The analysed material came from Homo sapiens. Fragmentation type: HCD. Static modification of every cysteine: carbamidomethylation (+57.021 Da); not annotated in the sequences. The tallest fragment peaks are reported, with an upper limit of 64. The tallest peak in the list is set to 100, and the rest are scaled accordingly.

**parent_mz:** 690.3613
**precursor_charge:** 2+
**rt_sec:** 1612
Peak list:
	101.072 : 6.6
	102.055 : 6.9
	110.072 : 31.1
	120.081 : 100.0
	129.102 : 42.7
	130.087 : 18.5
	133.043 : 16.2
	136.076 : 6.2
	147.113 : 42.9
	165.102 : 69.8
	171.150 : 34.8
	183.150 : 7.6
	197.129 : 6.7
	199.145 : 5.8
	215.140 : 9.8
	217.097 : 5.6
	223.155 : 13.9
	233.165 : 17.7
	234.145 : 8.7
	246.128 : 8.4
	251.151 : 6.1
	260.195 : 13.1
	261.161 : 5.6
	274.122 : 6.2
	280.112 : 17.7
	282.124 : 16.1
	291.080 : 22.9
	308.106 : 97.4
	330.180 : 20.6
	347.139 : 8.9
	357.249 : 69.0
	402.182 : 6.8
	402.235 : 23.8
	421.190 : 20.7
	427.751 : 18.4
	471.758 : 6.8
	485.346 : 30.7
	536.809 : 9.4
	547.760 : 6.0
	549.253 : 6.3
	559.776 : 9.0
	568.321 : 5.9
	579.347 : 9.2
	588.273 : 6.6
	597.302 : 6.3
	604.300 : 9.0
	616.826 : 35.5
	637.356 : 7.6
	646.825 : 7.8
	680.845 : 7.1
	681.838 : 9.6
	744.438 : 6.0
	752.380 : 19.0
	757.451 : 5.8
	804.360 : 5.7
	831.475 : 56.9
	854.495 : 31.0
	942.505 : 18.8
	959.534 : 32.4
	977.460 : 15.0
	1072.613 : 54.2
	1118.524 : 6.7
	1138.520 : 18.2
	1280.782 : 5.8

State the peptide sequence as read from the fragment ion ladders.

The neutral mass is 1378.708 Da for the 2+ precursor at m/z 690.3613.

y ladder (C-terminus first), start = water + proton (19.018):
y1 147.113: +128.095 = K
y2 260.195: +113.082 = L/I
y3 357.249: +97.054 = P
y4 485.346: +128.097 = K
y6 744.438: +259.092 = a gap, perhaps C(+57.02) + V, or M + Q
y7 831.475: +87.037 = S
y8 959.534: +128.059 = Q
y9 1072.613: +113.079 = L/I
Mass difference, last y ion to MH+: 307.10 = a gap, perhaps C(+57.02) + F

Here is the b series, read from the N-terminus and starting from a proton (1.007):
b2 308.106: +307.099 = a gap, perhaps C(+57.02) + F
b3 421.190: +113.084 = L/I
b4 549.253: +128.063 = Q

Reading, N- to C-terminus: [307.099]LQS[259.092]KPLK (unresolved stretches are given as masses). I and L are not distinguished.

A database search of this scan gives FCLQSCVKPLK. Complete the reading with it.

- FC[+57.0215]: calculated 307.099, observed 307.099
- C[+57.0215]V: calculated 259.099, observed 259.092
Whole peptide: calculated 1378.710 Da, measured 1378.708.

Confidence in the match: 0.99
Peak identities:
101.072,Imm-Q
120.081,Imm-F
129.102,y(1)-H2O
130.087,y(1)-NH3
133.043,Imm-C(cam)
147.113,y(1)
246.128,int. CL-CO
260.195,y(2)
274.122,int. CL
280.112,a(2)
308.106,b(2)
347.139,int. SCV
357.249,y(3)
402.182,int. CLQ
421.190,b(3)
471.758,y(8)-NH3^2
485.346,y(4)
536.809,y(9)^2
549.253,b(4)
616.826,y(10)^2
681.838,p-NH3^2
744.438,y(6)
831.475,y(7)
942.505,y(8)-NH3
959.534,y(8)
1072.613,y(9)